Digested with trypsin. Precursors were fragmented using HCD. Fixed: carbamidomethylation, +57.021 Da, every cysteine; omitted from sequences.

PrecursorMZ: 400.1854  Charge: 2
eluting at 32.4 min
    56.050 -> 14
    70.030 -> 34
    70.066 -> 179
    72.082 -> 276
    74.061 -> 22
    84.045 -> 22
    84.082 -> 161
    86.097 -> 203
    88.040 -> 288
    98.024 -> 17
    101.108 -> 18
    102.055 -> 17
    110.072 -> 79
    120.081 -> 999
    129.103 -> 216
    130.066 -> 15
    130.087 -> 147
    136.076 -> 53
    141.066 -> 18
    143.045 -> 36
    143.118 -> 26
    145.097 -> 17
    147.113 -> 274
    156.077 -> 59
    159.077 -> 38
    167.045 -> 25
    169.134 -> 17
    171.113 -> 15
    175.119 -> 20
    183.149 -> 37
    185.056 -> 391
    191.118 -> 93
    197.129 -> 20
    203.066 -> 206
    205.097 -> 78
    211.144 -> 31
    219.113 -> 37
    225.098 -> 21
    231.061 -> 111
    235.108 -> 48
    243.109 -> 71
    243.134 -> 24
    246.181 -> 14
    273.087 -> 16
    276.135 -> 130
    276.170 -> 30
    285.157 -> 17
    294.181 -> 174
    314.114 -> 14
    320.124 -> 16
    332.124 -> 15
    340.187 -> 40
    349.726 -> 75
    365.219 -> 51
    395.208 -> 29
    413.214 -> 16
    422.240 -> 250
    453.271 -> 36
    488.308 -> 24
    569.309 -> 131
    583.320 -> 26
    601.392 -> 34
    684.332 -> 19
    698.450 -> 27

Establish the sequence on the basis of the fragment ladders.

The precursor ion (m/z 400.1854, charge 2+) has a neutral mass of 798.356 Da.

y series | from C-terminus | start H2O + H+ (19.018):
y1 147.113: +128.095 = K
y2 294.181: +147.068 = F
y3 365.219: +71.038 = A
y4 422.240: +57.021 = G
y5 569.309: +147.069 = F
y6 684.332: +115.023 = D
End of the y ladder to MH+: 115.03 = D

The peptide DDFGAFK is the match, with a theoretical mass of 798.355 Da.

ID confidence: confident, 99%
Matched peaks:
mz,ion
84.082,immonium K-NH3
88.040,a(1)
101.108,immonium K
120.081,immonium F
129.103,y(1)-H2O
130.087,y(1)-NH3
147.113,y(1)
191.118,AF-CO internal
203.066,a(2)
205.097,FG internal
219.113,AF internal
231.061,b(2)
276.135,FGA internal
276.170,y(2)-H2O
285.157,y(5)++
294.181,y(2)
320.124,DFG internal
365.219,y(3)
422.240,y(4)
569.309,y(5)
684.332,y(6)